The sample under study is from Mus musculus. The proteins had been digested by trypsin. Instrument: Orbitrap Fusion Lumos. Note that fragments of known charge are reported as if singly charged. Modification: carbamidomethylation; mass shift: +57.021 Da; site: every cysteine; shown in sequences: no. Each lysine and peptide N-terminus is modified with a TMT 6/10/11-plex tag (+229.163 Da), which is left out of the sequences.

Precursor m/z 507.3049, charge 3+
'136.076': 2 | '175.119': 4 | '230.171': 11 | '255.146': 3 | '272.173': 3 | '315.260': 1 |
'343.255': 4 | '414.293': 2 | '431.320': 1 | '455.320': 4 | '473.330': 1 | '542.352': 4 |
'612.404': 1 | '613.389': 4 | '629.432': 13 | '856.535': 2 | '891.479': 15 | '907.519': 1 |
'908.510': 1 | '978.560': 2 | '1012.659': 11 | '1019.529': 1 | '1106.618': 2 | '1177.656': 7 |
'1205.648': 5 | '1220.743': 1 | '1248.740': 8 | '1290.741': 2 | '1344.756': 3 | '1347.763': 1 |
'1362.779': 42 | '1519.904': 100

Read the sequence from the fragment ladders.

Charge 3+ and m/z 507.3049 put the neutral mass of the precursor at 1518.893 Da.

y series, read from the C-terminus, beginning at water plus a proton (19.018):
y1 175.119: +156.101 = R
y2 272.173: +97.054 = P
y3 629.432: +357.259 = K(+229.16)
y5 907.519: +278.087 = a gap that fits D + Y, or M + M(+15.99) (order open)
y6 978.560: +71.041 = A
y7 1106.618: +128.058 = Q
y8 1177.656: +71.038 = A
From the end of the y ladder to the whole peptide (MH+): 342.24 = L/I with the terminal +229.16

Stepping through the b ions from the N-terminus, beginning from a proton (1.007):
b1 343.255: +342.248 = L/I with the terminal +229.16
b2 414.293: +71.038 = A
b3 542.352: +128.059 = Q
b4 613.389: +71.037 = A
b6 891.479: +278.090 = a gap that fits D + Y, or F + M, or M + M(+15.99) (order open)
b7 1248.740: +357.261 = K(+229.16)
Remaining mass between the last b ion and MH+ - H2O: 253.15 = a gap that fits P + R (order open)

From these steps alone: LAQA{278.090}KPR. Mass does not tell L from I, so L stands for either.

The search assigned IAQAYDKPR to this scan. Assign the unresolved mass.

Gap 278.090 -> YD (278.090)
Peptide mass: 1518.892 Da (calculated).

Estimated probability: 99%
Labelled peaks: 175.119 y1 +R | 272.173 y2 +P | 629.432 y3 +K | 907.519 y5 +YD | 978.560 y6 +A | 1106.618 y7 +Q | 1177.656 y8 +A | 343.255 b1 +I | 414.293 b2 +A | 542.352 b3 +Q | 613.389 b4 +A | 891.479 b6 +YD | 1248.740 b7 +K | 255.146 y2-NH3 | 612.404 y3-NH3 | 315.260 a1 | 1220.743 a7 | 1519.904 precursor | 136.076 imm Y | 230.171 intact tag